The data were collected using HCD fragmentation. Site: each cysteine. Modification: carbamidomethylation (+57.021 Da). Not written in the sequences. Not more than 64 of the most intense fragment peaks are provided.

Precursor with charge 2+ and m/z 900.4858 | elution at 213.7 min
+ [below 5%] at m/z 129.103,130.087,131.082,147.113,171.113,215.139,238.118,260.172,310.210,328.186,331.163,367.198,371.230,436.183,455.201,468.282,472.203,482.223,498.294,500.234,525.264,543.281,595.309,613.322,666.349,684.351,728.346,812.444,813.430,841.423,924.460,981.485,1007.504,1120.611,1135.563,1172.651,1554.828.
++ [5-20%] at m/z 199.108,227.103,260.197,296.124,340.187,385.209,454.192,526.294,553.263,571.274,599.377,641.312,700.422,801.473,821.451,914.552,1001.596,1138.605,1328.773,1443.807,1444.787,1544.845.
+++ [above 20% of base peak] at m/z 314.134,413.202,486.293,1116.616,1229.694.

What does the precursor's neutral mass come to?
1798.957 Da, from (m/z − 1.00728) × 2.

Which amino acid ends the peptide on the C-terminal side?
That is lysine (K).

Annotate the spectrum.
147.113 -> y1 +K, 260.197 -> y2 +L, 486.293 -> y4 +PE, 599.377 -> y5 +I, 700.422 -> y6 +T, 801.473 -> y7 +T, 914.552 -> y8 +L, 1001.596 -> y9 +S, 1116.616 -> y10 +D, 1229.694 -> y11 +L, 1328.773 -> y12 +V, 1443.807 -> y13 +D, 1544.845 -> y14 +T, 821.451 -> y15 2+ +P, 472.203 -> b5, 571.274 -> b6 +V, 684.351 -> b7 +L, 129.103 -> y1-H2O, 130.087 -> y1-NH3, 371.230 -> y3-H2O, 468.282 -> y4-H2O, 812.444 -> y15-H2O 2+, 238.118 -> b3-H2O, 454.192 -> b5-H2O, 553.263 -> b6-H2O, 666.349 -> b7-H2O, 981.485 -> b10-H2O, 131.082 -> a2, 543.281 -> a6, 171.113 -> internal-PT-CO, 199.108 -> internal-PT, 215.139 -> internal-LT, 227.103 -> internal-PE, 296.124 -> internal-PTD-H2O, 314.134 -> internal-PTD, 328.186 -> internal-DVL, 340.187 -> internal-IPE, 413.202 -> internal-PTDV, 641.312 -> internal-PTDVLD

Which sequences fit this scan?
#1 SAPTDVLDSLTTIPELK	high